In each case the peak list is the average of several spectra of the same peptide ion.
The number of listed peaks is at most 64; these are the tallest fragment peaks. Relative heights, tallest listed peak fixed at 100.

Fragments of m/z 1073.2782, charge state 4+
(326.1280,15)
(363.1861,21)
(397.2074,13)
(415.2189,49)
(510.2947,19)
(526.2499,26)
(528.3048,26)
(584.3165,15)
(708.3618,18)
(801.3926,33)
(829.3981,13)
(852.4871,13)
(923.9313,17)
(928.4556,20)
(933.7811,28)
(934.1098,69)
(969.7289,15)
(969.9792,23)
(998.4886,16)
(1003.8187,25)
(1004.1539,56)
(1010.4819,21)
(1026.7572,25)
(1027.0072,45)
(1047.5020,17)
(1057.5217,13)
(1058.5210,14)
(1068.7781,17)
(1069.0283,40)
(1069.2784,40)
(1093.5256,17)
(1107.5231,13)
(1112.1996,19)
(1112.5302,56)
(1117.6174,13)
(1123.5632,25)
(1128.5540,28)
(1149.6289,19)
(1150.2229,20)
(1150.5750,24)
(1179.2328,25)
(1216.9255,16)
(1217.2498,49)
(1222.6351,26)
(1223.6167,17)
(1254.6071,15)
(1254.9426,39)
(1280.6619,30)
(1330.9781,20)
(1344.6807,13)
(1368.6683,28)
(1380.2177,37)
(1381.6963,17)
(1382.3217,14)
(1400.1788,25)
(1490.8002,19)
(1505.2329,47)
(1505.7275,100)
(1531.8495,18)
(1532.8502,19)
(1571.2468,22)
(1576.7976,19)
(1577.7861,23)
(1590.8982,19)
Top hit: SVLDILN[Deamidated]SIGHMPLPPYIDRPDEDADRELYQTVYSEK (high); SVLDILNSIGHMPLPPYIDRPDEDADRELYQ[Deamidated]TVYSEK (very low)
Mods: deamidation on N7
Molecular formula: C190H293N47O64S
Source protein: S-adenosylmethionine:tRNA ribosyltransferase-isomerase (queA, P0A7F9)
Protein positions: 136-172
Peak identities for the first candidate: y3 (363.19), y4 (526.25), y11 2+ (708.36), y13 2+ (801.39), y18 2+ (1107.52), y23 2+ (1400.18), y23 3+ (933.78), y25 2+ (1505.23), y25 3+ (1003.82), y26 3+ (1047.50), y28 3+ (1112.20), y31 3+ (1217.25), y32 3+ (1254.94), y34 3+ (1330.98), y34 4+ (998.49), y35 3+ (1368.67), y35 4+ (1026.76), b4 (415.22), b5 (528.30), b4-H2O (397.21), b5-H2O (510.29), p-H2O 4+ (1068.78), p-NH3 4+ (1069.03), internal GHM (326.13), y23 3+ isotope (934.11), y25 3+ isotope (1004.15), y35 4+ isotope (1027.01), p-NH3 4+ isotope (1069.28), y28 3+ isotope (1112.53), y25 2+ isotope (1505.73)

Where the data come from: Species of origin: Escherichia coli. Fragmented using HCD.